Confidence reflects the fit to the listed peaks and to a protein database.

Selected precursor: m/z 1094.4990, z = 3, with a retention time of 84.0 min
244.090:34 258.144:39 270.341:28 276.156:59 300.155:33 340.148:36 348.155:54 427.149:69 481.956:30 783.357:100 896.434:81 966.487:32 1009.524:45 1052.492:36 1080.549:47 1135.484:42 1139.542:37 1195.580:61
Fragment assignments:
276.156	y2 +EK
427.149	y3 +C(+47.98)
783.357	y6 +KDL
896.434	y7 +L
1009.524	y8 +L
1080.549	y9 +A
1195.580	y10 +D
348.155	b3 +AFE
258.144	y2-H2O
1135.484	b10-H2O
244.090	int DQ
300.155	int LDA
Call: AFELYDQDGNGYIDENELDALLKDLC(+47.98)EK 0.35; or other 0.65
Precursor neutral mass: 3280.475 Da

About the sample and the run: The sample is from Bos taurus. Sample conditions: strain: German Holstein; material: kidney cortex and medulla; medium: total mixed ration, 15% crude protein. For digestion, trypsin was used. Spectrometer: Q Exactive HF.